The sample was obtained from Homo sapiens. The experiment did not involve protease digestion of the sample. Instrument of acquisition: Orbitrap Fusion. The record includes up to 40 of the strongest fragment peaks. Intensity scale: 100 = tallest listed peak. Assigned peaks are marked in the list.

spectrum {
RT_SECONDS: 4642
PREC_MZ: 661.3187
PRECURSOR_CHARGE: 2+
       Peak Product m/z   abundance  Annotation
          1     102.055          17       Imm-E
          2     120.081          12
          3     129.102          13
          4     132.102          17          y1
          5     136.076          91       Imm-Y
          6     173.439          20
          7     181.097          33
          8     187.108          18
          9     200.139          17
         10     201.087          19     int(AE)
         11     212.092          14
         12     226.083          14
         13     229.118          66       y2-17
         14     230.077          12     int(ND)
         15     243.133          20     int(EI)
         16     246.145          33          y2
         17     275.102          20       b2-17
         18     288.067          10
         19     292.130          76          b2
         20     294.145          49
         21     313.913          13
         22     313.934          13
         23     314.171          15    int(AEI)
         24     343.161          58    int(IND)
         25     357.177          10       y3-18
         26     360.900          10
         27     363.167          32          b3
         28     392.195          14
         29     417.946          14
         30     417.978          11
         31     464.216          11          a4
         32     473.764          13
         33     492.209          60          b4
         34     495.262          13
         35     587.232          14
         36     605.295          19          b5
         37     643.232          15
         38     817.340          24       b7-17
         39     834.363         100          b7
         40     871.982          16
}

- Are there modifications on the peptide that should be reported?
  Modifications to report: none.

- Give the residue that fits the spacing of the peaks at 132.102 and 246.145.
  Observed 114.043, residue mass 114.043, matched to asparagine (N).

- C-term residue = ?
  The residue is leucine or isoleucine (L/I).

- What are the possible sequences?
  YQAEINDLENL, firm, 99%

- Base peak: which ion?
  m/z 834.363 is assigned as b7, that is, the first 7 residues (YQAEIND), charge 1+.

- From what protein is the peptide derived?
  Dual specificity mitogen-activated protein kinase kinase 7 (MAP2K7, O14733), residues 113 to 123.

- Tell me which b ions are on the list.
  b2, b3, b4, b5 and b7.